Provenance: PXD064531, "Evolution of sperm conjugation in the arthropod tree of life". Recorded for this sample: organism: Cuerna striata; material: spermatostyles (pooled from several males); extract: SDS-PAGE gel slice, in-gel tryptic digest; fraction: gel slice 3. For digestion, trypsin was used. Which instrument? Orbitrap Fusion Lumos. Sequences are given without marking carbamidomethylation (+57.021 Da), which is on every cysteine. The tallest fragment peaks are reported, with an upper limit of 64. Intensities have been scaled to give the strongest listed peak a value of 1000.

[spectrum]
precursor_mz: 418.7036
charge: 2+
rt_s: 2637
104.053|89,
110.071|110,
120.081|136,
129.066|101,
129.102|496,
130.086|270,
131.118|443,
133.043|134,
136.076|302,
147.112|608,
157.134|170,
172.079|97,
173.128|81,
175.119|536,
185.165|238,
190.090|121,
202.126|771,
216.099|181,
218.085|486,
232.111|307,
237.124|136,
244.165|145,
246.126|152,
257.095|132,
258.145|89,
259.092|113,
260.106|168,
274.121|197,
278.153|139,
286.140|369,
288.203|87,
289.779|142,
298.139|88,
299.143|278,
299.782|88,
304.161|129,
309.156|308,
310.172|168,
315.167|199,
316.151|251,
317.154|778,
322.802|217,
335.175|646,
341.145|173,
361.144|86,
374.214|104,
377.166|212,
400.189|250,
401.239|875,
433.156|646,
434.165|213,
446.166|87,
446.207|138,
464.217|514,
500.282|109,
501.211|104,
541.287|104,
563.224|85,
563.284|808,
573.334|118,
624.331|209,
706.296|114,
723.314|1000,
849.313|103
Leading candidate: LCVEGMK (prob. 99%)
Calculated mass: 835.3932 Da | Share of listed intensity explained: 34% | Backbone bonds with an ion: 6 of 6 | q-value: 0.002 | From protein: L-2-hydroxyglutarate dehydrogenase, mitochondrial (g.32141, A0A1B6GLC0) | Measured neutral mass: 835.393 Da | Residues the ladder does not order: none
Fragment matches: 104.053 is imm. M | 129.102 is y1-H2O | 130.086 is y1-NH3 | 133.043 is imm. C(cam) | 147.112 is y1 | 246.126 is a2 | 274.121 is b2 | 278.153 is y2 | 286.140 is internal VEG | 335.175 is y3 | 446.166 is internal CVEG | 446.207 is y4-H2O | 464.217 is y4 | 563.284 is y5 | 723.314 is y6